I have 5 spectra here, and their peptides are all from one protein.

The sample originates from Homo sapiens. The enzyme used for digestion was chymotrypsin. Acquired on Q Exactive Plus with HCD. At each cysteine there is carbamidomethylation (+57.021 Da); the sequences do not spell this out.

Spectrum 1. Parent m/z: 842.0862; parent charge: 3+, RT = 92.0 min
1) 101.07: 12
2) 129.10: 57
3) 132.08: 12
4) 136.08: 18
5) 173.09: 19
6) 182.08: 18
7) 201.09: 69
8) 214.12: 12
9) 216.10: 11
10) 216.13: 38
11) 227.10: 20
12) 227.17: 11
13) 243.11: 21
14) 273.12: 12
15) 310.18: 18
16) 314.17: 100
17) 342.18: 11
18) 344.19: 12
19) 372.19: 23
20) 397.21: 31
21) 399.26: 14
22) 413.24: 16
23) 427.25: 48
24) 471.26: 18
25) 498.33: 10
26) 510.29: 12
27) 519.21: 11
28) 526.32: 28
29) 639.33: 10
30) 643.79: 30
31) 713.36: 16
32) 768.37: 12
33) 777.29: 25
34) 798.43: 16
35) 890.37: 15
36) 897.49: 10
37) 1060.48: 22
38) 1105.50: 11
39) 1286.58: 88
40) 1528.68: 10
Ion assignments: 101.07 is imm. Q | 136.08 is imm. Y | 173.09 is a2 | 182.08 is y1 | 201.09 is b2 | 214.12 is int(VN) | 216.10 is int(SQ) | 216.13 is int(SK) | 227.10 is int(PE) | 227.17 is int(LL) | 243.11 is int(NQ) | 273.12 is int(SQG) | 310.18 is y2 | 314.17 is b3 | 342.18 is int(VNQ) | 372.19 is int(VSQG) | 397.21 is y3 | 399.26 is a4 | 427.25 is b4 | 498.33 is a5 | 510.29 is y4 | 519.21 is int(PEYE) | 526.32 is b5 | 639.33 is y5 | 643.79 is y10++ | 768.37 is y6 | 777.29 is int(PEYEEE) | 798.43 is b8 | 1060.48 is y8 | 1286.58 is y10 | 1528.68 is y12
Proposed sequence: AELLVSQGVVNQPEYEEEISKY
Probability: 0.99

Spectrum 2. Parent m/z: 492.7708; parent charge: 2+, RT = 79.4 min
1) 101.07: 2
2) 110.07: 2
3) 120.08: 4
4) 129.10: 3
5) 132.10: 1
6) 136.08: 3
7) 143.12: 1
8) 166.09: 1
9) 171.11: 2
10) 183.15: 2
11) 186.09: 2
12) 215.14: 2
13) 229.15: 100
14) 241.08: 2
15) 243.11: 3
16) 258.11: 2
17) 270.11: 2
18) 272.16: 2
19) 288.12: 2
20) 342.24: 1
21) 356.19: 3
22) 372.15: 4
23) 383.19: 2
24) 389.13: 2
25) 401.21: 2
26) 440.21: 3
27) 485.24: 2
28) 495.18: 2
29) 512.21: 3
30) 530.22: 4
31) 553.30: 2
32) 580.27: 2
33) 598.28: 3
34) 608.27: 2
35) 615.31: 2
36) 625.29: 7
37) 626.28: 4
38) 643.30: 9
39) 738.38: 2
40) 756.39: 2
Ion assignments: 101.07 is imm. Q | 132.10 is y1 | 143.12 is a2 | 171.11 is b2 | 186.09 is int(GQ) | 229.15 is y2 | 243.11 is int(GGQ) | 258.11 is int(QE) | 270.11 is int(ESA-H2O) | 272.16 is int(SAL) | 288.12 is int(ESA) | 342.24 is y3 | 356.19 is b4 | 372.15 is int(GGQE) | 485.24 is b5 | 615.31 is a7 | 625.29 is b7-H2O | 626.28 is b7-NH3 | 643.30 is b7 | 738.38 is b8-H2O | 756.39 is b8
Proposed sequence: IGGQESALPL
Probability: 0.99

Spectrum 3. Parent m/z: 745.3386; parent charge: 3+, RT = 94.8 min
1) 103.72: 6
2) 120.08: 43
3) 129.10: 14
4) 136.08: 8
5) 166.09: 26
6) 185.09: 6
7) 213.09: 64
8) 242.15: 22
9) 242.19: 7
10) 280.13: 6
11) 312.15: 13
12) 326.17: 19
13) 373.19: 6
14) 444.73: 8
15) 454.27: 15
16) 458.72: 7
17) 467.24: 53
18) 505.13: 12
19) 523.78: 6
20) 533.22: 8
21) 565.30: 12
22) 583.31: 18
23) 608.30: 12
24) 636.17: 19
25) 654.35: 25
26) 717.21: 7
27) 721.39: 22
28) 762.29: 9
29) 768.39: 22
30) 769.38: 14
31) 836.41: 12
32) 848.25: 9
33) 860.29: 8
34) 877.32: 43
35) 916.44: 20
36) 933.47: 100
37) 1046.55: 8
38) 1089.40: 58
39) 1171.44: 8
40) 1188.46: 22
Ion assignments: 120.08 is imm. F | 166.09 is y1 | 185.09 is int(DP-CO) | 213.09 is int(DP) | 242.15 is b2 | 242.19 is int(LK) | 280.13 is y2 | 312.15 is int(PDV) | 326.17 is int(LPD) | 373.19 is b3 | 454.27 is int(PDLK) | 458.72 is y8-NH3++ | 467.24 is y8++ | 505.13 is int(CNDD) | 523.78 is y9++ | 533.22 is b4 | 583.31 is int(PDLKE) | 608.30 is y5 | 654.35 is int(PDLKEA) | 721.39 is y6 | 762.29 is b6 | 836.41 is y7 | 860.29 is b7-NH3 | 877.32 is b7 | 916.44 is y8-NH3 | 933.47 is y8 | 1046.55 is y9 | 1089.40 is b9 | 1171.44 is b10-NH3 | 1188.46 is b10
Proposed sequence: LQMCNDDPDVLPDLKEANF
Probability: 0.99

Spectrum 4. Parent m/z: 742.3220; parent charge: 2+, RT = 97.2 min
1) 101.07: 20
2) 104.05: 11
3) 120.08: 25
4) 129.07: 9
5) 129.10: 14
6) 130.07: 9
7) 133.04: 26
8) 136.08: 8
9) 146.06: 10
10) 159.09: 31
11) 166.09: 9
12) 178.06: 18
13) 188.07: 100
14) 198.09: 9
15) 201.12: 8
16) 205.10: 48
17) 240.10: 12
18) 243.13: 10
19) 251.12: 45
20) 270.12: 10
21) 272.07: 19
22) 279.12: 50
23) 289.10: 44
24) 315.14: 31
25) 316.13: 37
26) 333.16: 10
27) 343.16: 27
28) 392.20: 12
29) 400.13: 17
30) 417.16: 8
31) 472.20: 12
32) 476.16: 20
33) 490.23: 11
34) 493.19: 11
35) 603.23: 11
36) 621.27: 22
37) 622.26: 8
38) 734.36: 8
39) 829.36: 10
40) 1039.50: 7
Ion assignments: 101.07 is imm. Q | 104.05 is imm. M | 120.08 is imm. F | 133.04 is imm. C(cam) | 159.09 is imm. W | 205.10 is y1 | 243.13 is int(LE) | 251.12 is a2 | 279.12 is b2 | 289.10 is int(QC) | 315.14 is y2-H2O | 316.13 is y2-NH3 | 333.16 is y2 | 343.16 is int(IND) | 392.20 is b3 | 417.16 is int(QCQ) | 472.20 is int(NDLE) | 476.16 is y3-NH3 | 490.23 is int(FIND) | 493.19 is y3 | 603.23 is y4-H2O | 621.27 is b5 | 734.36 is b6
Proposed sequence: MFINDLEQCQW
Probability: 0.99

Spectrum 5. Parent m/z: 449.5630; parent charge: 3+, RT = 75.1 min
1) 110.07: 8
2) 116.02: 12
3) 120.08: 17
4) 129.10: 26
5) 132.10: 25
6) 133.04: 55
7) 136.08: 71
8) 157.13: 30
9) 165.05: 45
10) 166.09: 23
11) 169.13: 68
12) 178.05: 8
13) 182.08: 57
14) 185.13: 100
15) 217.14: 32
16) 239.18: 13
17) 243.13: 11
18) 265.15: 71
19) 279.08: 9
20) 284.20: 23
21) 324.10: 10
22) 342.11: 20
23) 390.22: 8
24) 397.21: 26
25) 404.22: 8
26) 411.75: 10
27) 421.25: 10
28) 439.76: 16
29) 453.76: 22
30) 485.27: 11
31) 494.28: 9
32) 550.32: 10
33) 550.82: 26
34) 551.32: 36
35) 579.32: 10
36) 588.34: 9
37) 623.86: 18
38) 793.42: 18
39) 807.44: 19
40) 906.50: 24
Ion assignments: 110.07 is imm. H | 133.04 is imm. C(cam) | 136.08 is imm. Y | 182.08 is y1 | 324.10 is y2-H2O | 342.11 is y2 | 397.21 is b7++ | 453.76 is b8++ | 579.32 is b5 | 793.42 is b7 | 906.50 is b8
Proposed sequence: HKDVVVDLVCY
Probability: 0.99

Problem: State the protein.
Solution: 2-oxoglutarate dehydrogenase complex component E1 (OGDH, Q02218).

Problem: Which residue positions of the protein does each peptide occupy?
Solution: IGGQESALPL (194-203), MFINDLEQCQW (223-233), HKDVVVDLVCY (498-508), AELLVSQGVVNQPEYEEEISKY (541-562), LQMCNDDPDVLPDLKEANF (799-817).

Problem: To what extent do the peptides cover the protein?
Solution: The peptides include 73 of the 1023 residues of the protein (7%).